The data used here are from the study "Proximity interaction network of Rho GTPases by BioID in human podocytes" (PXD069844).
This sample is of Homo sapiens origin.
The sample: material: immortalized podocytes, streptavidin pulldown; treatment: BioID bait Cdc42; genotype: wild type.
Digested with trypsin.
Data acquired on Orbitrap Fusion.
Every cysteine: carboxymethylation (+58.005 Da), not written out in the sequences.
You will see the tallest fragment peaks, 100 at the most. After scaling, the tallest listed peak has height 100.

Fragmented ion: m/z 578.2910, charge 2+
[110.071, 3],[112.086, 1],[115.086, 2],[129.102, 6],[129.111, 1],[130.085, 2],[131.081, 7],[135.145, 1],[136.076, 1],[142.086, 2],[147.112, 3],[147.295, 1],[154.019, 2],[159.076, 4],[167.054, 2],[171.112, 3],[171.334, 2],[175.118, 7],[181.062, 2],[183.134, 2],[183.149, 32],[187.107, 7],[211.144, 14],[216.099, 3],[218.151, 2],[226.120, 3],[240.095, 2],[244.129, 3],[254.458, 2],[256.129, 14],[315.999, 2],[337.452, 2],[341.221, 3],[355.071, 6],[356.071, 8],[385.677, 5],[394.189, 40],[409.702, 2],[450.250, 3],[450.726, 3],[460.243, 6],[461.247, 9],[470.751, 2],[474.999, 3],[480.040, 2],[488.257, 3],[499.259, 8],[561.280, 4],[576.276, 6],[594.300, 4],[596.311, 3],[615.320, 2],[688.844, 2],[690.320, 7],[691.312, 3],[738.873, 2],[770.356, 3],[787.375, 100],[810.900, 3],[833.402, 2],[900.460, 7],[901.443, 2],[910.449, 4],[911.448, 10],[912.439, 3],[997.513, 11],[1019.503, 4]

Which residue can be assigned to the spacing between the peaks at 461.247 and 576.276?
The step is 115.029; aspartate (D) has residue mass 115.027 and matches it.

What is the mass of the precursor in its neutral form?
It comes to 1154.567 Da, via (m/z − 1.00728) × 2.

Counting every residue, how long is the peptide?
Length: 11 residues.

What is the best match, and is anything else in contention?
SAPLPNDSQAR
Certainty: secure

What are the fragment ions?
787.375,y7
394.189,y7^2
183.149,int PL-CO
211.144,int PL
256.129,b3
997.513,y9
461.247,y4
499.259,y9^2
690.320,y6
900.460,y8
131.081,a2
175.118,y1
576.276,y5
385.677,y7-NH3^2
159.076,b2
770.356,y7-NH3
216.099,int SQ
450.726,y8^2
112.086,immonium R-NH3